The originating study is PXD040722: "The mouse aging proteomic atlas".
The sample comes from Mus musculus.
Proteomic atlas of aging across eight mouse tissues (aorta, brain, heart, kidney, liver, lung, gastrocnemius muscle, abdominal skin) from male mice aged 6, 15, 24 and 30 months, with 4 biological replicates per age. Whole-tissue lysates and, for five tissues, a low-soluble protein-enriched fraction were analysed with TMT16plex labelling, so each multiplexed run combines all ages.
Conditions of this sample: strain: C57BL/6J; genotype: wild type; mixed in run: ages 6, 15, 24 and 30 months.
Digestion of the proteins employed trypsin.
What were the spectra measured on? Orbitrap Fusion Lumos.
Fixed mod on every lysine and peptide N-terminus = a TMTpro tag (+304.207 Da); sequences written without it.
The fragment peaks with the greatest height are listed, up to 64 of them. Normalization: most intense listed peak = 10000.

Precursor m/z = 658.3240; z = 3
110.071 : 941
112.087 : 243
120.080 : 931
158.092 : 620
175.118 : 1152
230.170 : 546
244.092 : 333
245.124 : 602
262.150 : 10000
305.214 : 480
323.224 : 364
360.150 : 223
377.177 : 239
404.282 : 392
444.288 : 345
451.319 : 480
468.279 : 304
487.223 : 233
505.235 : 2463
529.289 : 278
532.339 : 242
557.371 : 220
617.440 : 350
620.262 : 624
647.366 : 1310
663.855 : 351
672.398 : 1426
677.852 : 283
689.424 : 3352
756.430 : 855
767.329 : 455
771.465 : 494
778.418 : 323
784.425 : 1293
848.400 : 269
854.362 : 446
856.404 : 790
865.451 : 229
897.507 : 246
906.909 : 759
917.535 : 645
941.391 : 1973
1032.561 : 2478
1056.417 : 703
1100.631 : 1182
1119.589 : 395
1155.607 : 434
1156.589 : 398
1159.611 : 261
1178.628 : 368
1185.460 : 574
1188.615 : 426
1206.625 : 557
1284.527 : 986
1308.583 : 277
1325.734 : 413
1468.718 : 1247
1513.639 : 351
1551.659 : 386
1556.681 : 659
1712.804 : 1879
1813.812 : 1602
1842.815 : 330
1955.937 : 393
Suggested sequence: RLDVEDSSFDQDSR
Estimated confidence: 99%
Could also be: nothing close
Modifications: only the fixed ones; Explained intensity: 66%; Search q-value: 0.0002; Protein's organism: Mus musculus; Precursor neutral mass: 1971.950 Da; Stretches of unproven order: R1-D3
Fragment matches:
175.118: y1
262.150: y2
377.177: y3
505.235: y4
620.262: y5
767.329: y6
854.362: y7
941.391: y8
1056.417: y9
1185.460: y10
1284.527: y11
689.424: b3
917.535: b5
1032.561: b6
1119.589: b7
1206.625: b8
1468.718: b10
856.404: b12 2+
158.092: y1-NH3
245.124: y2-NH3
360.150: y3-NH3
487.223: y4-H2O
557.371: b2-NH3
672.398: b3-NH3
771.465: b4-NH3
1188.615: b8-H2O
1178.628: a8
244.092: int(DQ)
112.087: imm R-NH3
120.080: imm F
305.214: intact tag